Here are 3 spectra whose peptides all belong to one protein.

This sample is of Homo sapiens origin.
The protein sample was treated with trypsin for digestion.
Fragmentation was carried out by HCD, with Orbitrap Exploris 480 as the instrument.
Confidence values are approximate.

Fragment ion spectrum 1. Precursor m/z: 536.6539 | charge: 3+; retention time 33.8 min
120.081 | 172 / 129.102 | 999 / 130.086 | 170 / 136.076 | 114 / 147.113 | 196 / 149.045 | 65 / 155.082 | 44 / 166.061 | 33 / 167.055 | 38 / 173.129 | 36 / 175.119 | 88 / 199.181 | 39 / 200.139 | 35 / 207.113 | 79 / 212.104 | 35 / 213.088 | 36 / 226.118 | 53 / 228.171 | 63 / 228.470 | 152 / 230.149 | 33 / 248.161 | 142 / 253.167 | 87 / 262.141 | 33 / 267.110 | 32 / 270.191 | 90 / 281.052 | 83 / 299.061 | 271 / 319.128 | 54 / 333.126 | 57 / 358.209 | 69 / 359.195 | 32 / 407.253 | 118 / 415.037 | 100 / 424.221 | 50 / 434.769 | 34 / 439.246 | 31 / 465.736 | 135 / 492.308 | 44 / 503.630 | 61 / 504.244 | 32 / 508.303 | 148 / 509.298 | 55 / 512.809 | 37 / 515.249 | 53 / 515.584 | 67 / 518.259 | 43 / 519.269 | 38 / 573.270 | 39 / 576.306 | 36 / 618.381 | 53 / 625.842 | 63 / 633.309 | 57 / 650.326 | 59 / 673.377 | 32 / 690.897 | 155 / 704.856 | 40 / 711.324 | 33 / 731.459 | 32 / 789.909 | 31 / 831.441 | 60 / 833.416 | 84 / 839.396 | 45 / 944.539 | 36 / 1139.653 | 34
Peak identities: 147.113 -> y1 | 248.161 -> y2 | 618.381 -> y5 | 731.459 -> y6 | 434.769 -> y7++ | 512.809 -> y9++ | 1139.653 -> y10 | 690.897 -> y12++ | 503.630 -> y13+++ | 228.171 -> b2 | 439.246 -> b8++ | 129.102 -> y1-H2O | 130.086 -> y1-NH3 | 230.149 -> y2-H2O | 359.195 -> y3-H2O | 625.842 -> y11-NH3++
First choice: VKLQDGVHIIKETK
Confidence in the match: 99%

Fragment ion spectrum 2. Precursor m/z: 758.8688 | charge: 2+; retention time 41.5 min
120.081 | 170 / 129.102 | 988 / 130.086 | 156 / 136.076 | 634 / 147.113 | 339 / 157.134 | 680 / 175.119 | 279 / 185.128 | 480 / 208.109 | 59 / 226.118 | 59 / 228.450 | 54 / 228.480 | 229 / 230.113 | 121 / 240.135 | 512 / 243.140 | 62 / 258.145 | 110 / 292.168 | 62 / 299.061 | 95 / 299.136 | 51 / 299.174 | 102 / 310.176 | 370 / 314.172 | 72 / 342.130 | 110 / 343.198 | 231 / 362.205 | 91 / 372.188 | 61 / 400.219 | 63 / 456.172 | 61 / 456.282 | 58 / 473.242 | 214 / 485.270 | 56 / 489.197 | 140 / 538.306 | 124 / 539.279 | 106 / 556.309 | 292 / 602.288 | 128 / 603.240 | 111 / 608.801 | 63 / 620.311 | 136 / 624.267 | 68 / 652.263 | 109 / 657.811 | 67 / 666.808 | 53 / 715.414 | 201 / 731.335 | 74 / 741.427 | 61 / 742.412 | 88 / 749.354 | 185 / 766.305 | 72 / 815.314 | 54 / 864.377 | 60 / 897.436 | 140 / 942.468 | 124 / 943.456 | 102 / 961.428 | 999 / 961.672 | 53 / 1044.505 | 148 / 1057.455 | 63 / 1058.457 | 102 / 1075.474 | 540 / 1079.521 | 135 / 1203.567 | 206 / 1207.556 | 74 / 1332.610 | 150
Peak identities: 147.113 -> y1 | 310.176 -> y2 | 473.242 -> y3 | 620.311 -> y4 | 749.354 -> y5 | 864.377 -> y6 | 961.428 -> y7 | 1075.474 -> y8 | 1203.567 -> y9 | 602.288 -> y9++ | 1332.610 -> y10 | 666.808 -> y10++ | 185.128 -> b2 | 314.172 -> b3 | 556.309 -> b5 | 897.436 -> b8 | 1044.505 -> b9 | 1207.556 -> b10 | 129.102 -> y1-H2O | 130.086 -> y1-NH3 | 292.168 -> y2-H2O | 731.335 -> y5-H2O | 1057.455 -> y8-H2O | 1058.457 -> y8-NH3 | 657.811 -> y10-H2O++ | 538.306 -> b5-H2O | 539.279 -> b5-NH3 | 157.134 -> a2 | 240.135 -> internal-EK-H2O | 258.145 -> internal-EK | 342.130 -> internal-PDE | 372.188 -> internal-EKN | 456.172 -> internal-NPDE | 485.270 -> internal-LEKN | 489.197 -> internal-PDEF | 652.263 -> internal-PDEFY | 120.081 -> F immonium | 136.076 -> Y immonium
First choice: ALEKNPDEFYYK
Confidence in the match: 99%

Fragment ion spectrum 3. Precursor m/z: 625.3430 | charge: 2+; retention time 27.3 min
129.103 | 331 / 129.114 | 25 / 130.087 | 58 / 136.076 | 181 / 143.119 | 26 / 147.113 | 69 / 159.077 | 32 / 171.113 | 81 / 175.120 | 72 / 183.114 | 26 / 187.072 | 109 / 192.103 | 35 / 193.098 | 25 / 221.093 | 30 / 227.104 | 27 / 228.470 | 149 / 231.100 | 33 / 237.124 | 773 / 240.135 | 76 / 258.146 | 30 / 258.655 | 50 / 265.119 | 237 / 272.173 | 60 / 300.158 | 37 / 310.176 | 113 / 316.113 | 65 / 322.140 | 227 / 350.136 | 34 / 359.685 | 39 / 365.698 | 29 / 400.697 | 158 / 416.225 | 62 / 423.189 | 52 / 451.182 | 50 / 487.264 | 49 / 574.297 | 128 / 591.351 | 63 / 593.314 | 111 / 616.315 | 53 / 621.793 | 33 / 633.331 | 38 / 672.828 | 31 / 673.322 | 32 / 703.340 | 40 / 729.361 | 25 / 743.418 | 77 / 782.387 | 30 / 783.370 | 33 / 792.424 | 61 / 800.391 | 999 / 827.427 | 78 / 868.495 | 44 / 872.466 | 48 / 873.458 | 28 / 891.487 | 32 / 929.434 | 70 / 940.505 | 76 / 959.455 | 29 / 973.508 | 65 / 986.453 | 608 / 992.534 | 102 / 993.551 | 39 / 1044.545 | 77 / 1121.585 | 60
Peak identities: 147.113 -> y1 | 310.176 -> y2 | 591.351 -> y5 | 792.424 -> y7 | 891.487 -> y8 | 992.534 -> y9 | 1121.585 -> y10 | 258.146 -> b2 | 827.427 -> b8 | 940.505 -> b9 | 129.103 -> y1-H2O | 130.087 -> y1-NH3 | 240.135 -> b2-H2O | 136.076 -> Y immonium
First choice: KETVNSPAIYK
Confidence in the match: 99%
Another precursor seems to contribute: TYGEPESAGPSR, 2+, precursor 625.79. Ions: 175.120 -> y1 | 265.119 -> b2 | 322.140 -> b3 | 416.225 -> y4 | 451.182 -> b4 | 487.264 -> y5 | 574.297 -> y6 | 703.340 -> y7 | 800.391 -> y8 | 929.434 -> y9 | 986.453 -> y10

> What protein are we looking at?
Probable U3 small nucleolar RNA-associated protein 11 (UTP11, Q9Y3A2).

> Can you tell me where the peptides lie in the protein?
ALEKNPDEFYYK (58-69), VKLQDGVHIIKETK (73-86), KETVNSPAIYK (236-246).

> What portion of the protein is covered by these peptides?
A total of 37 of 253 residues (15%).